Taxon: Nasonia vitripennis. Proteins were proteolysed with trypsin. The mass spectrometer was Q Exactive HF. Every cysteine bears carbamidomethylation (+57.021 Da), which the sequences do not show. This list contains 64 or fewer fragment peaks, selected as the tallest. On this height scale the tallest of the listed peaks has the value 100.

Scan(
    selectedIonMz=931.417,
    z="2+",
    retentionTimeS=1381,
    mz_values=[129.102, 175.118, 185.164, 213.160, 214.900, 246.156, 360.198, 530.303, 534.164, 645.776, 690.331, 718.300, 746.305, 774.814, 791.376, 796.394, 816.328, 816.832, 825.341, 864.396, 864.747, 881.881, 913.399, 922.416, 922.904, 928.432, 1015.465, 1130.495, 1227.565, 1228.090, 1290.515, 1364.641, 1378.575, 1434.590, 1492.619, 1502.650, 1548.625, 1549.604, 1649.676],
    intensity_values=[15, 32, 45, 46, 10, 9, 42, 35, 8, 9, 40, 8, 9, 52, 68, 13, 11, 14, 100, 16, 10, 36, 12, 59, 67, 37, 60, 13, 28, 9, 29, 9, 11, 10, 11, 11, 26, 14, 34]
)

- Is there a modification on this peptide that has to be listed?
  No modification to report.

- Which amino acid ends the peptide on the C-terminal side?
  R, arginine.

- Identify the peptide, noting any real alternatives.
  1. VLTGGGSCDSHTCGINAR (0.99)

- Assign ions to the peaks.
  y1 at 175.12; a2 at 185.16; b2 at 213.16; y2 at 246.16; y3 at 360.20; y5 at 530.30; y11^2+ at 645.78; y6 at 690.33; y14^2+ at 746.31; y15^2+ at 774.81; y7 at 791.38; y16-H2O^2+ at 816.33; y16-NH3^2+ at 816.83; y16^2+ at 825.34; y17^2+ at 881.88; parent-H2O^2+ at 922.42; parent-NH3^2+ at 922.90; y8 at 928.43; y9 at 1015.47; y10 at 1130.50; y11 at 1290.52; y13 at 1434.59; b15 at 1502.65; y15 at 1548.63; y16 at 1649.68